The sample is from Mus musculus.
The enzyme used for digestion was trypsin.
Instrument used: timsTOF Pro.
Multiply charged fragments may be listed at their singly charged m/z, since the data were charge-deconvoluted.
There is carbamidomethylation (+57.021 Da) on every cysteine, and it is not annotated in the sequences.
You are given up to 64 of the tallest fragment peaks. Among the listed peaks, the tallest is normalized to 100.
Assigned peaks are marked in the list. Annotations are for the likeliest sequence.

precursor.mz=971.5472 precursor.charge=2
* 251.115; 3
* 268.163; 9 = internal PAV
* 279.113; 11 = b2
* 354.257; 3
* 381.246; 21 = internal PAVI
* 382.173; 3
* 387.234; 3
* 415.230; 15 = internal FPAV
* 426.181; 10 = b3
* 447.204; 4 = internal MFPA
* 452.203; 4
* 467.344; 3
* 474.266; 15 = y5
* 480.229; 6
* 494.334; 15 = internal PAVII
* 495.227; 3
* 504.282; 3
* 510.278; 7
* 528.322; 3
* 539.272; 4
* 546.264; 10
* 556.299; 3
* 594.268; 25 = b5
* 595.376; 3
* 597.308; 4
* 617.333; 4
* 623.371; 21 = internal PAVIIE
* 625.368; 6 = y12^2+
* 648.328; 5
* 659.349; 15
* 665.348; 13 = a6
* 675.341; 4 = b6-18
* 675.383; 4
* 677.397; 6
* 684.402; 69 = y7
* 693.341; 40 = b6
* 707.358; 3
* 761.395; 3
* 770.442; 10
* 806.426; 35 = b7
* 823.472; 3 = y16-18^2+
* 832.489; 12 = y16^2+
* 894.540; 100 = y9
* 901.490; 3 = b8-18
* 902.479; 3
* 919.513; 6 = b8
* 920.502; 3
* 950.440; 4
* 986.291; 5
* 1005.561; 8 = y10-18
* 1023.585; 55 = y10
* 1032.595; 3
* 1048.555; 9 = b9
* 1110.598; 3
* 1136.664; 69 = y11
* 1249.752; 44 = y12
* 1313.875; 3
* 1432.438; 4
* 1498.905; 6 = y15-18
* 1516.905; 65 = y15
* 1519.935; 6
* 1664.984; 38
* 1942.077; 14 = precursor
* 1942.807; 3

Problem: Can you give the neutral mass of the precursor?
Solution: In daltons, 1941.080, from (m/z − 1.00728) × 2.

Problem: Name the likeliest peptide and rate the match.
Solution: FMFPAVIIEPIPIGQAAK (firm, 99%)

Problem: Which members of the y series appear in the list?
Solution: y5, y7, y9, y10, y11, y12, y15 and y16.

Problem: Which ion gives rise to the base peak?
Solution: The peak at m/z 894.540 is y9: the last 9 residues (PIPIGQAAK), charge 1+.

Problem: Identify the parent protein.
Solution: Nucleoside diphosphate kinase homolog 5 (Nme5, Q99MH5), residues 141 to 158.

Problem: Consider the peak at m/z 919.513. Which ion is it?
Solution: The identity of the m/z 919.513 peak is b8: the first 8 residues (FMFPAVII), charge 1+.